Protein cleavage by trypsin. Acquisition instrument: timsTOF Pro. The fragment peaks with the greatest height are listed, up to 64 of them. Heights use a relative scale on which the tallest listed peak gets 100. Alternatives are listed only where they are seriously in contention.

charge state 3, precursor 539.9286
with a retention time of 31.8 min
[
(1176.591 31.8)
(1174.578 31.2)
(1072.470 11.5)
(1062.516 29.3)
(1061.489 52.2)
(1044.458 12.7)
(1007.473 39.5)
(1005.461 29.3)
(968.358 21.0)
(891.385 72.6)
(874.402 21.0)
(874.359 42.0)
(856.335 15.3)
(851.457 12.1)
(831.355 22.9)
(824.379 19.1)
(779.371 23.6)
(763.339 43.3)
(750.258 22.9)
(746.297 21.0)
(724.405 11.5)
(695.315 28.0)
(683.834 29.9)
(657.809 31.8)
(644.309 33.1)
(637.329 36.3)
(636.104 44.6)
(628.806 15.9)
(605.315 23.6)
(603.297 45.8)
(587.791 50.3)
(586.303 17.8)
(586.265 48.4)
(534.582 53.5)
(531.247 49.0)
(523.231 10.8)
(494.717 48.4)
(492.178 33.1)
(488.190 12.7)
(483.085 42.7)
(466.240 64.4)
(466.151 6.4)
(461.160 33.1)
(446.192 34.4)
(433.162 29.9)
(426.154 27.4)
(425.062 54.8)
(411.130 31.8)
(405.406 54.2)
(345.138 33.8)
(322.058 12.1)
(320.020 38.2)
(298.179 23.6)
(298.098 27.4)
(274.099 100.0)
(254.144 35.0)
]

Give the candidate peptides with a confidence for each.
TDGAVIGIQC(cam)HYQR
Reliability: 99%

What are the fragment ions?
274.099 [b3]; 298.098 [internal C(cam)H]; 345.138 [b4]; 426.154 [internal QC(cam)H]; 446.192 [y6(2+)]; 461.160 [internal C(cam)HY]; 466.240 [y3]; 531.247 [y8(2+)]; 586.265 [y4-NH3]; 587.791 [y9(2+)]; 603.297 [y4]; 628.806 [y10-NH3(2+)]; 637.329 [y10(2+)]; 746.297 [y5-NH3]; 763.339 [y5]; 874.359 [y6-NH3]; 891.385 [y6]; 1044.458 [y8-NH3]; 1061.489 [y8]; 1174.578 [y9]

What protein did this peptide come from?
Zona pellucida sperm-binding protein 3 (A0A8C1Z5I3, Cyprinus carpio), residues 222 to 235 (shared; other genes: 1).

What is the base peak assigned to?
Peak m/z 274.099 -> b3: the first 3 residues (TDG), charge 1+.

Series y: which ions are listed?
y3, y4, y5, y6, y8, y9 and y10.

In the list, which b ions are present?
b3 and b4.